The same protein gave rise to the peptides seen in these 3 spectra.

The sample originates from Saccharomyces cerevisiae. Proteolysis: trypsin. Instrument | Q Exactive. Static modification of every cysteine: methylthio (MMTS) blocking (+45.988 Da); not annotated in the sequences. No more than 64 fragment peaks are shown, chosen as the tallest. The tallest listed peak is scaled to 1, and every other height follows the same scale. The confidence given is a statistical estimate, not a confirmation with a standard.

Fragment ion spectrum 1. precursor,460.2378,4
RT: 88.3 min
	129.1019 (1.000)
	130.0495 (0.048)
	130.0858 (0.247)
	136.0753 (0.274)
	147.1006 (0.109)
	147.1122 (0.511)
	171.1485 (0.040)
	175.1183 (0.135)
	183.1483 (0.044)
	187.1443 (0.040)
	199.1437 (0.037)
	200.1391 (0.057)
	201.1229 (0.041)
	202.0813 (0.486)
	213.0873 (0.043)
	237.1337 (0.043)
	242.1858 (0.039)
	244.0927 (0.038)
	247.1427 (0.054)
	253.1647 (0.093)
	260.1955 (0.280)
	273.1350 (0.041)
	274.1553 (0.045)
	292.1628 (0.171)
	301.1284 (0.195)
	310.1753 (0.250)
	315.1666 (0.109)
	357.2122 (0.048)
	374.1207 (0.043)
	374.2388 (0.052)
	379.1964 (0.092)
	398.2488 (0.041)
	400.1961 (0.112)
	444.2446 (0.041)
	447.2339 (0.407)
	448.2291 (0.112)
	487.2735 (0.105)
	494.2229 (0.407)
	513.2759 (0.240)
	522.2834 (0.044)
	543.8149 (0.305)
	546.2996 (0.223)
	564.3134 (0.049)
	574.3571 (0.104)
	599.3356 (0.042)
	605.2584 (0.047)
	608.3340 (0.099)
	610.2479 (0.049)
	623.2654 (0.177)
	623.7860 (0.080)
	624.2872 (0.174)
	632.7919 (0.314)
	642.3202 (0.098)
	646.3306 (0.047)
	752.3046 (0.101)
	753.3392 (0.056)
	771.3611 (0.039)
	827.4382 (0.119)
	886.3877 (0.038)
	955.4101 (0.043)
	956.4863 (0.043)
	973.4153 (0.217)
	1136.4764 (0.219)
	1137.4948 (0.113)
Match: KYSDEELRQDISNLK, probability 0.99
What each peak is:
m/z 147.1122: y1
m/z 260.1955: y2
m/z 374.2388: y3
m/z 574.3571: y5
m/z 487.2735: y8++
m/z 543.8149: y9++
m/z 608.3340: y10++
m/z 292.1628: b2
m/z 379.1964: b3
m/z 494.2229: b4
m/z 623.2654: b5
m/z 752.3046: b6
m/z 632.7919: b10++
m/z 129.1019: y1-H2O
m/z 130.0858: y1-NH3
m/z 242.1858: y2-H2O
m/z 357.2122: y3-NH3
m/z 444.2446: y4-NH3
m/z 599.3356: y10-H2O++
m/z 274.1553: b2-H2O
m/z 605.2584: b5-H2O
m/z 623.7860: b10-H2O++
m/z 201.1229: internal-IS
m/z 202.0813: internal-SN
m/z 244.0927: internal-QD
m/z 315.1666: internal-ISN
m/z 374.1207: internal-DEE
m/z 398.2488: internal-LRQ
m/z 513.2759: internal-LRQD
m/z 136.0753: Y immonium

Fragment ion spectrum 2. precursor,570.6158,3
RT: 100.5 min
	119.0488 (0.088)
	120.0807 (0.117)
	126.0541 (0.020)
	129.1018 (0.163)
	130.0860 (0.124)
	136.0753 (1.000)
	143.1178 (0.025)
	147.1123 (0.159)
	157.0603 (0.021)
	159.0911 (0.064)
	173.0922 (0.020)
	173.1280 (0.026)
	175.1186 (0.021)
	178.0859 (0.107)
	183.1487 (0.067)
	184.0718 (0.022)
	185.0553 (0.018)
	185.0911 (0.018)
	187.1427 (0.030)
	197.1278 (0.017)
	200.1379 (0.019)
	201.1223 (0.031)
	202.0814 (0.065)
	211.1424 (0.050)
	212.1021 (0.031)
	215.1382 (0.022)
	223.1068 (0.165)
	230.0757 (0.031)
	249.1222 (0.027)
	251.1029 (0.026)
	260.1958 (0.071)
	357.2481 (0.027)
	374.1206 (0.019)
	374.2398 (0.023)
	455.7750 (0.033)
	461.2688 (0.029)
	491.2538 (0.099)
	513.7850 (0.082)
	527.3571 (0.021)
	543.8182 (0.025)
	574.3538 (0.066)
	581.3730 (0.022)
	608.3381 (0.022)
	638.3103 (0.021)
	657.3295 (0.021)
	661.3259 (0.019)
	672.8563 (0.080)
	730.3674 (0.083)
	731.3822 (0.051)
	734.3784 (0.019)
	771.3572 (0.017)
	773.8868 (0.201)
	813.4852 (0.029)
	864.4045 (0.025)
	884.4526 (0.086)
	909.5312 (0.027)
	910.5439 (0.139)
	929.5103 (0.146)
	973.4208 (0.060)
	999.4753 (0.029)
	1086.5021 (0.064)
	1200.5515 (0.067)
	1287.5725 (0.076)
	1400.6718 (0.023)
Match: YSDEELRQDISNLK, probability 0.99
What each peak is:
m/z 147.1123: y1
m/z 260.1958: y2
m/z 374.2398: y3
m/z 461.2688: y4
m/z 574.3538: y5
m/z 543.8182: y9++
m/z 608.3381: y10++
m/z 672.8563: y11++
m/z 730.3674: y12++
m/z 773.8868: y13++
m/z 251.1029: b2
m/z 129.1018: y1-H2O
m/z 130.0860: y1-NH3
m/z 223.1068: a2
m/z 173.1280: internal-IS-CO
m/z 184.0718: internal-SN-H2O
m/z 201.1223: internal-IS
m/z 202.0814: internal-SN
m/z 374.1206: internal-DEE
m/z 136.0753: Y immonium

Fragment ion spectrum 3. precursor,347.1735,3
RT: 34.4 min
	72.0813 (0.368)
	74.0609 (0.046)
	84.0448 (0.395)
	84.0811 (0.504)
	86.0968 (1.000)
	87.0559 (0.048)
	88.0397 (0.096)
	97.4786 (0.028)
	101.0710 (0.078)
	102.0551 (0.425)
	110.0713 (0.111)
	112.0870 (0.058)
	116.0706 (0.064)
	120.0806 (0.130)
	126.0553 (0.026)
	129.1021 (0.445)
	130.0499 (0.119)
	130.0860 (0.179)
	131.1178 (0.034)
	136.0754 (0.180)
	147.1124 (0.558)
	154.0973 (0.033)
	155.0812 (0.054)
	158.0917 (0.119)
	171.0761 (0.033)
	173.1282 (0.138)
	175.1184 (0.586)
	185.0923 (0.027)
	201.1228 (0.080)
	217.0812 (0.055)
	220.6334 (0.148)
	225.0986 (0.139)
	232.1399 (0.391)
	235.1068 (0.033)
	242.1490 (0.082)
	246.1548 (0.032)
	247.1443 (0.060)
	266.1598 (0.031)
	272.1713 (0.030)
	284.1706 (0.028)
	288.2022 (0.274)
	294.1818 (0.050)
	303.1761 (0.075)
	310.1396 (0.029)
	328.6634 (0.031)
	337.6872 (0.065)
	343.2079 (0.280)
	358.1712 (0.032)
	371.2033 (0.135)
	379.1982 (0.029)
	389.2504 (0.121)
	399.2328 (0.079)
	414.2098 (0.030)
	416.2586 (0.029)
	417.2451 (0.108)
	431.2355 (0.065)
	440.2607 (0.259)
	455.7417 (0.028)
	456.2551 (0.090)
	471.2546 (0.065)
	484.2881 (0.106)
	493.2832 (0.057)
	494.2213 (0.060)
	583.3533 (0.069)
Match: KYSDEELR, probability 0.98
What each peak is:
m/z 175.1184: y1
m/z 288.2022: y2
m/z 417.2451: y3
m/z 379.1982: b3
m/z 494.2213: b4
m/z 158.0917: y1-NH3
m/z 399.2328: y3-H2O
m/z 84.0448: E-H2O immonium
m/z 84.0811: K-NH3 immonium
m/z 86.0968: L/I immonium
m/z 88.0397: D immonium
m/z 102.0551: E immonium
m/z 112.0870: R-NH3 immonium
m/z 136.0754: Y immonium

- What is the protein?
  V-type proton ATPase subunit H (VMA13, P41807).

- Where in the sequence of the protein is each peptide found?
  KYSDEELR (329-336), KYSDEELRQDISNLK (329-343), YSDEELRQDISNLK (330-343).

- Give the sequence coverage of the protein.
  15 of the 478 residues, or 3%.